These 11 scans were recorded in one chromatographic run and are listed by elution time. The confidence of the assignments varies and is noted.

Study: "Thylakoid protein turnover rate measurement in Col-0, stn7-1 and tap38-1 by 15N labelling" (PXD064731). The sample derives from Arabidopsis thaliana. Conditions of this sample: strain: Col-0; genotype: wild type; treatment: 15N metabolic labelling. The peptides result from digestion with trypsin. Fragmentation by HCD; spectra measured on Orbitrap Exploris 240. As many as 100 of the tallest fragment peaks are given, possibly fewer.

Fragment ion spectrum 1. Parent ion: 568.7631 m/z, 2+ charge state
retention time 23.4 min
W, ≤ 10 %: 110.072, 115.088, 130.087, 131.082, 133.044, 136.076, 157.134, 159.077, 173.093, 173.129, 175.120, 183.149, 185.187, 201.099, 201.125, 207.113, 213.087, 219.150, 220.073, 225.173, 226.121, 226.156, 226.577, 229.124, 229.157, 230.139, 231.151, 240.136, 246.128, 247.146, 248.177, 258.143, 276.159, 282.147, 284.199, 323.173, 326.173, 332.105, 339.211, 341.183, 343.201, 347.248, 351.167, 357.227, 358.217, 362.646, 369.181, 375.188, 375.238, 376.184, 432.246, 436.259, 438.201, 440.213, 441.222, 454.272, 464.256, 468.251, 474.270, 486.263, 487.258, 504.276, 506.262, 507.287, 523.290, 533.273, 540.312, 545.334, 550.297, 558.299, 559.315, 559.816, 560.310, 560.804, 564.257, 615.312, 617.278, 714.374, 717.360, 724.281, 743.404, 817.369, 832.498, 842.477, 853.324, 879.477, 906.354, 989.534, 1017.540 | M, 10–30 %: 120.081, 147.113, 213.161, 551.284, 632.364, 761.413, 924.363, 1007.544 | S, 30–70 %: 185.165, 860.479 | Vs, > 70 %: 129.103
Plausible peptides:
1) VIAEC(+57.02)GNW(+31.99)R, 60%
Peak labels:
133.044  imm(C(cam))
175.120  y1
185.165  a2
213.161  b2
284.199  b3
362.646  y5++
564.257  y4
724.281  y5
853.324  y6
906.354  y7-H2O
924.363  y7

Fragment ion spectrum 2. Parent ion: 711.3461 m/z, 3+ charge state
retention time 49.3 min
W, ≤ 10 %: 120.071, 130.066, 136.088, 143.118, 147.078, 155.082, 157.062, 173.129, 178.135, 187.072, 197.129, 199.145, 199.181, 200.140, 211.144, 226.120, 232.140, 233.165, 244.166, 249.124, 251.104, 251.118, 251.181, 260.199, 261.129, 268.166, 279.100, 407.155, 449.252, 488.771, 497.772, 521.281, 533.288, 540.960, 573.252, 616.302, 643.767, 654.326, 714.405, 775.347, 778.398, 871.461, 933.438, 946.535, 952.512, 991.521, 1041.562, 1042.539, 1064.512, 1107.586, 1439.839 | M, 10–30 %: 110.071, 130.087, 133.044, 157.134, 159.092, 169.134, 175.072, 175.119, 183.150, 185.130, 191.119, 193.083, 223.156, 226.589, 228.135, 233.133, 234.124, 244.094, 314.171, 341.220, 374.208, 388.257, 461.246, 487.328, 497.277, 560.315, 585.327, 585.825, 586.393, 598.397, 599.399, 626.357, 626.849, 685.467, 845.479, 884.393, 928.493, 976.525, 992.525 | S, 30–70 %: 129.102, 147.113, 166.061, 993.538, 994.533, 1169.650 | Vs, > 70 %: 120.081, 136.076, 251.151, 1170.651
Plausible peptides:
1) YDQYKDAWDTC(+57.02)VVVQIK isolated at M+1, 99%
Modifications: carbamidomethylation on C11 | Elemental formula: C96H143N23O30S | Cleavages seen: 11 of 16 | Order taken from the database: Y1-D2, Y4-A7, W8-D9
Peak labels:
129.102  y1-H2O
130.087  y1-NH3
133.044  imm(C(cam))
136.076  imm(Y)
147.113  y1
159.092  imm(W)
244.166  y4++
251.104  a2
260.199  y2
279.100  b2
388.257  y3
407.155  b3
487.328  y4
586.393  y5
643.767  b10++
685.467  y6
845.479  y7
884.393  b7
946.535  y8

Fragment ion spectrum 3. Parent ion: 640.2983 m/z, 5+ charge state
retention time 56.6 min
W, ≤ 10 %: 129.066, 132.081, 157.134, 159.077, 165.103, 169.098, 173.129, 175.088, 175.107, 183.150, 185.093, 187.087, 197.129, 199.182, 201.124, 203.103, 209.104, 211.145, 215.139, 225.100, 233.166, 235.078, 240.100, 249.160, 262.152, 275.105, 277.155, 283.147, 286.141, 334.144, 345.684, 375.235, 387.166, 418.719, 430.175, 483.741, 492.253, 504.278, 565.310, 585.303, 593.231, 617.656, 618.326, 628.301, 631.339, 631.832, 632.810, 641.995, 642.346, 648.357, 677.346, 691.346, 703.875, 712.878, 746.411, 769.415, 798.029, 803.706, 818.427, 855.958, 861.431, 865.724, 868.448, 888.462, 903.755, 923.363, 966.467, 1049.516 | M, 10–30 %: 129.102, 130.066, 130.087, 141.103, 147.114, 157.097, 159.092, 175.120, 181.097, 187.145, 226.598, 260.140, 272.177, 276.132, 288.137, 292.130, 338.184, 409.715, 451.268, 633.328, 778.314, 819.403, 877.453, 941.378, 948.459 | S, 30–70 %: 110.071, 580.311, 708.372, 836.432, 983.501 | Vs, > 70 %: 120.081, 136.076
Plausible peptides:
1) TTTWIWNLHADAHDFDSHTSDLEEISR, 90%
Modifications: none | Elemental formula: C140H201N39O48 | Mass error: +2.0 ppm | Cleavages seen: 12 of 26 | Order taken from the database: T3-I5, N7-H18
Peak labels:
110.071  imm(H)
120.081  imm(F)
159.092  imm(W)
175.107  a2
175.120  y1
185.093  b2-H2O
203.103  b2
262.152  y2
286.141  b3-H2O
375.235  y3
504.278  y4
585.303  b5-H2O
628.301  y11-H2O++
633.328  y5
746.411  y6
803.706  y21+++
861.431  y7
865.724  y22+++
948.459  y8
1049.516  y9

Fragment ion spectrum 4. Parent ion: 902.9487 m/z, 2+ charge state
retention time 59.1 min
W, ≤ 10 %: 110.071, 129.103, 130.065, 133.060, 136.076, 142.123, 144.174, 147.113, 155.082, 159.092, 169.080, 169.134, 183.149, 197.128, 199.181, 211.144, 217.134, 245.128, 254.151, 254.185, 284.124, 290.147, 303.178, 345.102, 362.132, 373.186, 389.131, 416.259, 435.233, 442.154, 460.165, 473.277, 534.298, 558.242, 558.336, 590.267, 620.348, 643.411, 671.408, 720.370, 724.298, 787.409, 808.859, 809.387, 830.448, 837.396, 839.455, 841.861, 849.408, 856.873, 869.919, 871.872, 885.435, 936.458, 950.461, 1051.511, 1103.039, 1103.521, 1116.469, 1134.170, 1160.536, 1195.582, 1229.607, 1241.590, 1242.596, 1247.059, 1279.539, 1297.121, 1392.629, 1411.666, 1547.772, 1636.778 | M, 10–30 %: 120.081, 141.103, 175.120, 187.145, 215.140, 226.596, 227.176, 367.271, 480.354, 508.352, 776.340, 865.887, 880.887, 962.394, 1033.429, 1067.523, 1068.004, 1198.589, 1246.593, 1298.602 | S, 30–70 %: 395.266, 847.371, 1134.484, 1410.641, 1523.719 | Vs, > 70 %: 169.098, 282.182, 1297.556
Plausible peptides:
1) PAILLYTADAGENWDR, 99%
Modifications: none | Elemental formula: C81H121N21O26 | Mass error: +2.0 ppm | Cleavages seen: 12 of 15 | Order taken from the database: P1-A2, G11-E12, N13-W14
Peak labels:
136.076  imm(Y)
141.103  a2
159.092  imm(W)
169.098  b2
175.120  y1
199.181  internal IL-CO
227.176  internal IL
254.185  a3
282.182  b3
290.147  y2
367.271  a4
395.266  b4
480.354  a5
508.352  b5
590.267  y4
671.408  b6
776.340  y6
847.371  y7
962.394  y8
1033.429  y9
1116.469  y10-H2O
1134.484  y10
1279.539  y11-H2O
1297.556  y11
1392.629  y12-H2O
1410.641  y12
1523.719  y13

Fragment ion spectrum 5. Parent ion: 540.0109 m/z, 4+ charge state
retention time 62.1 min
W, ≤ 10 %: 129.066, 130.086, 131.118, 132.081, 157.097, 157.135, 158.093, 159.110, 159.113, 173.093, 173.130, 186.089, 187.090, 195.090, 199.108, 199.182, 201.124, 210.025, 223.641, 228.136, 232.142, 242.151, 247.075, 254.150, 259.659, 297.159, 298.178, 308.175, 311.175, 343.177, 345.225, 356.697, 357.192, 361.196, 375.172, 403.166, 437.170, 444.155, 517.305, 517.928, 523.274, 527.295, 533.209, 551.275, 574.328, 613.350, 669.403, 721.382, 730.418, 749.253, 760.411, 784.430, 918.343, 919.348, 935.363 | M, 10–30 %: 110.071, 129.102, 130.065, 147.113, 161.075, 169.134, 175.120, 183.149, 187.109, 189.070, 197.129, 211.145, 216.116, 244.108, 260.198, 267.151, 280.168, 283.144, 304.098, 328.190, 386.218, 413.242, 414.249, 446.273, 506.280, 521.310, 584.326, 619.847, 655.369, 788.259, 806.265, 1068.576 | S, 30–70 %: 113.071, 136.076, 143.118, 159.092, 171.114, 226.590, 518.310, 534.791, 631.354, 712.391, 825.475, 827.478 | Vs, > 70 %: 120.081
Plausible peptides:
1) AGSMDN(+0.98)GDGIAVGWLGHPVFR, 90%
Modifications: deamidation on N6 | Elemental formula: C95H141N27O29S | Mass error: +1.7 ppm | Cleavages seen: 11 of 20 | Protein: Photosystem II CP47 reaction center protein (psbB, P56777) | Protein's organism: Arabidopsis thaliana | Order taken from the database: A1-G2, S3-G9, P18-F20
Peak labels:
110.071  imm(H)
120.081  imm(F)
129.066  b2
158.093  y1-NH3
159.092  imm(W)
175.120  y1
228.136  internal AVG
242.151  internal GIA
259.659  y4++
308.175  internal LGH
328.190  y5++
343.177  internal VGW
356.697  y6++
357.192  internal GWL
413.242  y7++
444.155  b5-H2O
506.280  y8++
518.310  y4
534.791  y9++
584.326  y10++
619.847  y11++
655.369  y5
712.391  y6
788.259  b9-H2O
806.265  b9
825.475  y7
919.348  b10
1068.576  y9

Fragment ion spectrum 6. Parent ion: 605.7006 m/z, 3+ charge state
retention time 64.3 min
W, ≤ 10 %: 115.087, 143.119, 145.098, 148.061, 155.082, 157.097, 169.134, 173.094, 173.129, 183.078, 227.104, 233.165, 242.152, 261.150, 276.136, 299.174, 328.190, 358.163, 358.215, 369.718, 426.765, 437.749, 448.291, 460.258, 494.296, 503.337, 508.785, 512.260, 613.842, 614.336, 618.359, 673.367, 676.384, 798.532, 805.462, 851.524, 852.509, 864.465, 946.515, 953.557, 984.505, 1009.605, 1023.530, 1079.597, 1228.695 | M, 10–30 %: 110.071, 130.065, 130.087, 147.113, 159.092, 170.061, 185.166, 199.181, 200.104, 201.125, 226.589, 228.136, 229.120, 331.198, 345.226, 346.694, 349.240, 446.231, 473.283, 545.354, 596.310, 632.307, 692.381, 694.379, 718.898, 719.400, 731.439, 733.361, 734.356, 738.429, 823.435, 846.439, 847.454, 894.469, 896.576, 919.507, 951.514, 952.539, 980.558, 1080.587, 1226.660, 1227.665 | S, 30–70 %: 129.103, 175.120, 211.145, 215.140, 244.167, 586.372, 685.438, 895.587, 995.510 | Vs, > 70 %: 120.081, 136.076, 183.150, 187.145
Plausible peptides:
1) KVFGLM(+15.99)INPLVLQGIR isolated at M+1, 99%
Modifications: oxidation on M6 | Elemental formula: C84H144N22O20S | Cleavages seen: 10 of 15 | Order taken from the database: K1-L5, G14-I15
Peak labels:
120.081  imm(F)
175.120  y1
211.145  b2-NH3
299.174  internal LQG
345.226  y3
346.694  b6++
358.215  b3-NH3
448.291  y8++
460.258  b8++
473.283  y4
508.785  b9++
545.354  b5
586.372  y5
685.438  y6
692.381  b6
798.532  y7
805.462  b7
895.587  y8
919.507  b8
1009.605  y9

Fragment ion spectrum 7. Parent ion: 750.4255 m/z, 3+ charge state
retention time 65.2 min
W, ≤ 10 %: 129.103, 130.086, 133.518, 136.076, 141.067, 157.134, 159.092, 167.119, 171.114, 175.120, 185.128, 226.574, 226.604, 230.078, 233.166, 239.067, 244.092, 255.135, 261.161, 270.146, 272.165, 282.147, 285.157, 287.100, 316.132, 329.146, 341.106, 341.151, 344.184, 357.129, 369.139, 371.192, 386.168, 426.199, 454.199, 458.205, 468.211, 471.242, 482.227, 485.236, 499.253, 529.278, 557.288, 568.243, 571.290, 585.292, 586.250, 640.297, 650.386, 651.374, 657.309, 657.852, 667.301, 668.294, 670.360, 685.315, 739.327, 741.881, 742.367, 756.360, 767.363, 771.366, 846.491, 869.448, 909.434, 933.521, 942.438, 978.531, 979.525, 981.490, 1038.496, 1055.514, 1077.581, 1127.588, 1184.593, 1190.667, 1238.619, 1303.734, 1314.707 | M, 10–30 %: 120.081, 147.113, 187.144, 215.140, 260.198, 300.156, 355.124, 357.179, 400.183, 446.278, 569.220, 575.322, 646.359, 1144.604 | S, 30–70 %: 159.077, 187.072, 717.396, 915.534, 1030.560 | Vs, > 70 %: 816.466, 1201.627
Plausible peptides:
1) TLELGGQFVLLGSSPVPHIQR isolated at M+1, 45%
2) LANVGIMKHQELVVSLPC(+57.02)LK, 10%
Peak labels, taking the likeliest candidate:
120.081  imm(F)
175.120  y1
187.144  a2
215.140  b2
344.184  b3
650.386  y5
846.491  y7
915.534  y8-H2O
933.521  y8
1077.581  y10
1190.667  y11
1303.734  y12

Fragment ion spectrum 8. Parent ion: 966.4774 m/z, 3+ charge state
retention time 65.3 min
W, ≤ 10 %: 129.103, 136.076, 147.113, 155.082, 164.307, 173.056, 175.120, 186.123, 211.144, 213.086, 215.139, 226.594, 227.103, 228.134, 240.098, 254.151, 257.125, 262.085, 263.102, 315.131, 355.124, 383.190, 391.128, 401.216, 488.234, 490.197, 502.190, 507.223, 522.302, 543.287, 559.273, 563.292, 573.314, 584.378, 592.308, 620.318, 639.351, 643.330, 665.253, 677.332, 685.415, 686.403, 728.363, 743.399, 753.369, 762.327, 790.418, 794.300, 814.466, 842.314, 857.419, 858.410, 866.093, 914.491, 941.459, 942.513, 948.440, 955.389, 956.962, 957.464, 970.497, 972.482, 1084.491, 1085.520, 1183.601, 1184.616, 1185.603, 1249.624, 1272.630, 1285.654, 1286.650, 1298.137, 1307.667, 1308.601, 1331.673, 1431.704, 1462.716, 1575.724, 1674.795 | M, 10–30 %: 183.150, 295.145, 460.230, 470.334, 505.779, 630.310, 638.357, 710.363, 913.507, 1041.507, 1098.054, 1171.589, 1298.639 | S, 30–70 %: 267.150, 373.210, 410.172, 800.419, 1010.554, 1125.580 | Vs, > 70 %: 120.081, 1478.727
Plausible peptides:
1) DGEPGVFIAEAVRPSENFETNDYAIR isolated at M+1, 70%
Peak labels:
120.081  imm(F)
136.076  imm(Y)
173.056  b2
175.120  y1
522.302  y4
941.459  y16++
1041.507  y18++
1098.054  y19++
1171.589  y20++
1249.624  y22++
1298.137  y23++
1298.639  y23++ isotope

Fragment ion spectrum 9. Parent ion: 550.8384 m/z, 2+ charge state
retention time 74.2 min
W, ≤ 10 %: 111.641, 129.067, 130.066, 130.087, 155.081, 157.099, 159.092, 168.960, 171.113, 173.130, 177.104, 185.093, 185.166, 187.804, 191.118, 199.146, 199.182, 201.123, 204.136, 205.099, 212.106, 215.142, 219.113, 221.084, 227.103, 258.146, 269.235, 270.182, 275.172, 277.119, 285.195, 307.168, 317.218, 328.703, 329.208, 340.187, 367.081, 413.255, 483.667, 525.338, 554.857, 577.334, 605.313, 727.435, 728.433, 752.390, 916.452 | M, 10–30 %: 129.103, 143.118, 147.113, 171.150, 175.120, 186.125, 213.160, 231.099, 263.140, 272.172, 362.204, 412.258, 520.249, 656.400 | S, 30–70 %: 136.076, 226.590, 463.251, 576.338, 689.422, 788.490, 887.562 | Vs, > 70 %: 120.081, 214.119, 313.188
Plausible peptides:
1) (+43.01)-GIVVLITSQK, 85%
Modifications: carbamylation on the N-terminus | Elemental formula: C49H89N13O15 | Mass error: +1.9 ppm | Cleavages seen: 8 of 9 | Protein: UPF0603 protein At1g54780, chloroplastic (At1g54780, Q9ZVL6) | Protein's organism: Arabidopsis thaliana | Order taken from the database: G1-I2
Peak labels:
129.103  y1-H2O
130.087  y1-NH3
147.113  y1
171.150  internal VV-CO
185.166  internal IV-CO
186.125  a2
199.146  internal VV
213.160  internal IV
214.119  b2
258.146  y2-NH3
275.172  y2
285.195  a3
313.188  b3
362.204  y3
412.258  b4
463.251  y4
525.338  b5
576.338  y5
689.422  y6
788.490  y7
887.562  y8

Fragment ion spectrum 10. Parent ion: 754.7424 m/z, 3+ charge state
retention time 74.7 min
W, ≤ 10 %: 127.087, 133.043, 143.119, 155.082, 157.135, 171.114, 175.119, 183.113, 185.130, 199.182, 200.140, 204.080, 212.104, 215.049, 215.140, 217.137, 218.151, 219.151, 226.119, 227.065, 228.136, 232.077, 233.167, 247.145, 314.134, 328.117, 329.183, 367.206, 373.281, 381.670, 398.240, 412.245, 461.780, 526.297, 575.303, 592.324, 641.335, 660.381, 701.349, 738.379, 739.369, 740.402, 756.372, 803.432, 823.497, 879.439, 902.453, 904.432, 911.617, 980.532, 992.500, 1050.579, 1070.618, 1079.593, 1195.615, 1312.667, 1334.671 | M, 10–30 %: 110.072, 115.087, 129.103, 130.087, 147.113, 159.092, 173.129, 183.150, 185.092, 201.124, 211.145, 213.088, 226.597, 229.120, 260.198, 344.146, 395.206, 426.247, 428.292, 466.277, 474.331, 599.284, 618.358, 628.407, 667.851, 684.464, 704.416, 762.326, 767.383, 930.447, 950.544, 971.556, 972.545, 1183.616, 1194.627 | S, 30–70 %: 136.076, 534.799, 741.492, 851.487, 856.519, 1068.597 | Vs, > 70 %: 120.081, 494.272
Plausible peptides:
1) GSLHVPLFVEDPDN(+0.98)GPITLLK, 99%
Modifications: deamidation on N14 | Elemental formula: C104H164N24O32 | Mass error: +4.9 ppm | Cleavages seen: 15 of 20 | Order taken from the database: G1-H4, P6-L7, P16-I17
Peak labels:
110.072  imm(H)
120.081  imm(F)
127.087  internal GP-CO
129.103  y1-H2O
130.087  y1-NH3
147.113  y1
155.082  internal GP
173.129  internal SL-CO
183.113  internal SL-H2O
183.150  internal PL-CO
185.092  internal DP-CO
201.124  internal SL
211.145  internal PL
213.088  internal DP
215.140  internal IT
219.151  internal FV-CO
229.120  internal VE
247.145  internal FV
260.198  y2
328.117  internal DPD
344.146  internal VED
373.281  y3
395.206  b4
426.247  b8++
466.277  a5
474.331  y4
494.272  b5
526.297  y10-NH3++
534.799  y10++
592.324  y11++
684.464  y6
701.349  internal PLFVED
704.416  b7
741.492  y7
851.487  b8
856.519  y8
950.544  b9
971.556  y9
1050.579  y10-H2O
1068.597  y10
1079.593  b10
1183.616  y11
1194.627  b11
1312.667  y12

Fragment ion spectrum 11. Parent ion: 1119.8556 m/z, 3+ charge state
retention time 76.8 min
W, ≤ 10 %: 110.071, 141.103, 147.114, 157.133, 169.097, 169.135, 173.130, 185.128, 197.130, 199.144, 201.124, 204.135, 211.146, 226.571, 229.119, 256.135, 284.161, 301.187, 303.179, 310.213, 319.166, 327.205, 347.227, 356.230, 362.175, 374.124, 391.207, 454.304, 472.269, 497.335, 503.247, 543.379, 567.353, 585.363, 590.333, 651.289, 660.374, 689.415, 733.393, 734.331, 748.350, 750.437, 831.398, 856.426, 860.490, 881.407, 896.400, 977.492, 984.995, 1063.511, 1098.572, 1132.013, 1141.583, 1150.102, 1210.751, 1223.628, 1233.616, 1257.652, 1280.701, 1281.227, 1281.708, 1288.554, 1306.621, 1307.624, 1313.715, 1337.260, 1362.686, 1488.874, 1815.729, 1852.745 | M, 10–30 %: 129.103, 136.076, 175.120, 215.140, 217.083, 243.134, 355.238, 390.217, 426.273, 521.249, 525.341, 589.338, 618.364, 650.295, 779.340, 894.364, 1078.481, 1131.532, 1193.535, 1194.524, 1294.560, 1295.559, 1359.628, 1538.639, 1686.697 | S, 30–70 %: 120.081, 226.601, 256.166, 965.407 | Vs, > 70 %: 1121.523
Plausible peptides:
1) GVVVVAYATDGNSPVLEFDETDIADEEMSQR isolated at M+1, 90%
2) GVVVVAYATDGN(+0.98)SPVLEFDETDIADEEMSQR, 5%
Modifications: none | Elemental formula: C143H222N36O55S | Cleavages seen: 17 of 30 | Order taken from the database: G1-V3, Y7-T9, D10-S13, P14-F18, D19-E20, T21-D22
Peak labels, taking the likeliest candidate:
120.081  imm(F)
129.103  a2
136.076  imm(Y)
175.120  y1
256.166  b3
284.161  internal SPV
303.179  y2
310.213  internal PVL
355.238  b4
374.124  internal DEE
390.217  y3
454.304  b5
503.247  y4-H2O
521.249  y4
525.341  b6
650.295  y5
779.340  y6
860.490  b9
894.364  y7
965.407  y8
1078.481  y9
1233.616  b13
1294.560  y11
1295.559  y11 isotope
1538.639  y13